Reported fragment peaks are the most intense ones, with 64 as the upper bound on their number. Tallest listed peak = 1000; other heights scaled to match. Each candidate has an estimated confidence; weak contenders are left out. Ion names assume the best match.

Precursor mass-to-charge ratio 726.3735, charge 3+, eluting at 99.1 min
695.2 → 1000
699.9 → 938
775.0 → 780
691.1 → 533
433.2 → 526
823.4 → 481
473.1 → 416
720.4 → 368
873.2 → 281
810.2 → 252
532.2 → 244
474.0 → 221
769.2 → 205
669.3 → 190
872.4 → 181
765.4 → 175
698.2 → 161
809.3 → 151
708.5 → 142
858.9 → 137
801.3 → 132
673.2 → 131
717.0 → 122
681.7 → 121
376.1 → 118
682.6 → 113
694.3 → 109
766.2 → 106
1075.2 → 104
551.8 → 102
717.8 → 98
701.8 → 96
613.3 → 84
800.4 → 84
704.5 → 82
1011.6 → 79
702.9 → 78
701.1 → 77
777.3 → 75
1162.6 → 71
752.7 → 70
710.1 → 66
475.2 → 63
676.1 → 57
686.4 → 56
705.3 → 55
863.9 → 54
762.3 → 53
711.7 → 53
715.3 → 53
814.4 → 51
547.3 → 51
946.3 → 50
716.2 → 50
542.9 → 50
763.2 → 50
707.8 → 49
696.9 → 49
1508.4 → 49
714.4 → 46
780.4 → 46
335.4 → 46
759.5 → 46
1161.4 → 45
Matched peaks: {"376.1": "y1", "433.2": "y2", "532.2": "y3", "473.1": "y6++", "551.8": "y8++", "946.3": "b5", "1075.2": "b6", "691.1": "b9++", "823.4": "b11++", "873.2": "b12++", "780.4": "y5-NH3", "681.7": "b9-H2O++", "814.4": "b11-H2O++", "863.9": "b12-H2O++", "669.3": "y4 or b3", "720.4": "prec-H2O+++"}
Candidates, best first:
#1 (tmt)-EYFSW(kyn)EGTFQHVGK(tmt), 45%
#2 none of these, 55%
Neutral mass: 2176.099 Da

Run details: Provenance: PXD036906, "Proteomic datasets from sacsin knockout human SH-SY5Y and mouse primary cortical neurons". organism=Mus musculus. Protease used: trypsin. For these spectra the fragmentation method was CID. MS2 resolution: low (0.5 m/z tolerance).